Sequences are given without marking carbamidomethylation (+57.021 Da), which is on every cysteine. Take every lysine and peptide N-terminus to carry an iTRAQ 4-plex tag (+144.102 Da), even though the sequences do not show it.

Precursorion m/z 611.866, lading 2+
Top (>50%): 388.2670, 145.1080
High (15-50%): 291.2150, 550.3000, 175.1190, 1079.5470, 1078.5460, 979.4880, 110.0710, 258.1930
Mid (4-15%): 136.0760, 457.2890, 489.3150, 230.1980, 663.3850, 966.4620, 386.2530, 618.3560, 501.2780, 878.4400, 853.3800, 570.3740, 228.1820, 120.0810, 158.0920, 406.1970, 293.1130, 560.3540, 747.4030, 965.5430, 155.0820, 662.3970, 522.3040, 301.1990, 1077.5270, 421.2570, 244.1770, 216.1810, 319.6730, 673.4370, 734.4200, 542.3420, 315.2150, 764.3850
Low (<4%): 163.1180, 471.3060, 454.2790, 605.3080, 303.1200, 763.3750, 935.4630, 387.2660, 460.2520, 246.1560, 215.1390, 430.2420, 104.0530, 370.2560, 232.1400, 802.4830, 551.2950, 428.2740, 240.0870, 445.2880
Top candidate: IYELATPK
Probability correct: 99%
Lower-ranked matches: -
Molecular formula: C52[13C]6H95N11[15N]2O15
Backbone bonds with an ion: 7 of 7
From protein: Sperm microtubule associated protein 2 (Spmap2, Q9JMB1)
Protein positions: 362-369
Assigned peaks: 136.0760 = imm Y; 145.1080 = intact tag; 230.1980 = a1; 258.1930 = b1; 291.2150 = y1; 293.1130 = internal-YE; 370.2560 = y2-H2O; 388.2670 = y2; 406.1970 = internal-YEL; 421.2570 = b2; 471.3060 = y3-H2O; 489.3150 = y3; 522.3040 = a3; 542.3420 = y4-H2O; 550.3000 = b3; 560.3540 = y4; 663.3850 = b4; 673.4370 = y5; 734.4200 = b5; 802.4830 = y6; 965.5430 = y7

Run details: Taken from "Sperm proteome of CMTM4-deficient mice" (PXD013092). The sample was taken from Mus musculus. Recorded for this sample: material: sperm; itraq mix: Cmtm4 knockout and wild type. The peptides come from proteins digested with trypsin. The spectra were recorded on Q Exactive.